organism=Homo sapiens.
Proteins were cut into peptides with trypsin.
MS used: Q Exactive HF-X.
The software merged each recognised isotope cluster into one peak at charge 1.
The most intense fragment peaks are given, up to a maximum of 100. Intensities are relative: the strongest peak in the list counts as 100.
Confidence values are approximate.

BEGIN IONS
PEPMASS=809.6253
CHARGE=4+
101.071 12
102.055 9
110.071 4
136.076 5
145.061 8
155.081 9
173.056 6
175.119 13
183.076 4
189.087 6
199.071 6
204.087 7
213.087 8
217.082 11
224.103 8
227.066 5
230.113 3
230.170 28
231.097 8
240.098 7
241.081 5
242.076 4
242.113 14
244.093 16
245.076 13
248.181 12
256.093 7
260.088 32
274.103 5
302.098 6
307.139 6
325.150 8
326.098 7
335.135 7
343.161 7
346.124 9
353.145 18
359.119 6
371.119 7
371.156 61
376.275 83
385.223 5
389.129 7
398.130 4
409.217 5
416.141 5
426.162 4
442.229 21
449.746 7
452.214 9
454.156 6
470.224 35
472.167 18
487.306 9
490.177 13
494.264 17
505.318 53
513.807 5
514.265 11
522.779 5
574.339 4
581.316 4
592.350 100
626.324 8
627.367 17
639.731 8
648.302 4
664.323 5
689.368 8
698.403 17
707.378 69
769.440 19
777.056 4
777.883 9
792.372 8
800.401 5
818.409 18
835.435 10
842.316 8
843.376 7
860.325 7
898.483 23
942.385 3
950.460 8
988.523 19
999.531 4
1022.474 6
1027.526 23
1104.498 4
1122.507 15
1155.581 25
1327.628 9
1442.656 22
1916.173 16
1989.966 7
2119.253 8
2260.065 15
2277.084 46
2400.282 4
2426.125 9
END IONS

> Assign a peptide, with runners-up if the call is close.
SGDETPGSEVPGDK(tmt)AAEEQGDDQDSEK(tmt)
P(correct): 99%

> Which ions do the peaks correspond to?
y1: 376.275
y2: 505.318
y3: 592.350
y4: 707.378
y5: 835.435
y6: 950.460
y8: 1122.507
y17: 2277.084
b2: 145.061
b3: 260.088
b4: 389.129
b5: 490.177
b9: 860.325
y2-H2O: 487.306
y3-H2O: 574.339
y4-H2O: 689.368
y5-NH3: 818.409
y5-H2O++: 409.217
y8-H2O: 1104.498
y14-H2O: 1989.966
y17-NH3: 2260.065
b3-H2O: 242.076
b4-H2O: 371.119
b5-H2O: 472.167
b9-H2O: 842.316
internal-PG: 155.081
internal-GD: 173.056
internal-SE-CO: 189.087
internal-SE-H2O: 199.071
internal-ET-H2O: 213.087
internal-SE: 217.082
internal-PGS-H2O: 224.103
internal-DE-H2O: 227.066
internal-ET: 231.097
internal-PGS: 242.113
internal-DQ: 244.093
internal-DE: 245.076
internal-GSE-H2O: 256.093
internal-GSE: 274.103
internal-GDE: 302.098
internal-TPGS: 343.161
internal-DET: 346.124
internal-DDQ: 359.119
internal-PGSE: 371.156
internal-QGDD: 416.141
internal-PGSEV: 470.224
internal-PGDK(tmt): 627.367
internal-PGDK(tmt)A: 698.403
internal-PGDK(tmt)AA: 769.440
immonium Q: 101.071
immonium E: 102.055
tag ion: 230.170

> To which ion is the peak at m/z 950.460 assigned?
For m/z 950.460, the assignment is y6: the last 6 residues (DQDSEK), charge 1+.